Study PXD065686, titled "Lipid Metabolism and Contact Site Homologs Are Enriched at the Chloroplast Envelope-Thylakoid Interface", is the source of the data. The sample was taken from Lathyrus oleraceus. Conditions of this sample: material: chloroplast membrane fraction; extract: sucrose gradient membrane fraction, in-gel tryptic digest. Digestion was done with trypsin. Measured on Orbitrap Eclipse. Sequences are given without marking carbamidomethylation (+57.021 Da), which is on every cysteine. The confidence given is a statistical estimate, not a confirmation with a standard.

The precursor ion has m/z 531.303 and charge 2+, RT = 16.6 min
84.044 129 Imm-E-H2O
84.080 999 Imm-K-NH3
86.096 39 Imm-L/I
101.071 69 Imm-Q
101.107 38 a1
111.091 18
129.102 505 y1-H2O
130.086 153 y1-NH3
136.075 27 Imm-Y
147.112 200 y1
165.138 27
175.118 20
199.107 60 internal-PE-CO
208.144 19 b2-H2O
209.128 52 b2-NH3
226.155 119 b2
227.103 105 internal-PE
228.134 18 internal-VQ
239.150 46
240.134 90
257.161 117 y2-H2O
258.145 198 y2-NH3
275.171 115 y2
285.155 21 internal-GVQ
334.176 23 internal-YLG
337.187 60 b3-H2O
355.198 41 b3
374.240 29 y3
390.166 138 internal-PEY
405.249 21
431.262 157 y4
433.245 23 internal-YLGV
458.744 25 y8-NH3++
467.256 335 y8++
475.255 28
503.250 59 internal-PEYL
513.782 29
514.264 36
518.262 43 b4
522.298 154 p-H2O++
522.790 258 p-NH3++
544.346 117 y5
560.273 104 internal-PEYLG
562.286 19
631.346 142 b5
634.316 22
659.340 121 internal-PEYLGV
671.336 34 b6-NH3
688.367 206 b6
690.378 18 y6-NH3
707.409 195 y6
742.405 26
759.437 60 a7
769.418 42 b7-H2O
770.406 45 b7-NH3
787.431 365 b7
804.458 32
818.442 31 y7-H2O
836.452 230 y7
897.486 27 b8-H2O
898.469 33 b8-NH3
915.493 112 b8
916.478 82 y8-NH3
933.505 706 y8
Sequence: KPEYLGVQK (very strong, 99%)
Mods: none
Share of listed intensity explained: 94%
Backbone bonds with an ion: 8 of 8
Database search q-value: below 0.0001
Source protein: DUF1499 domain-containing protein (KIW84_076473, A0A9D4VWN0)
Protein positions: 74-82
Organism: Pisum sativum
Neutral mass: 1060.591 Da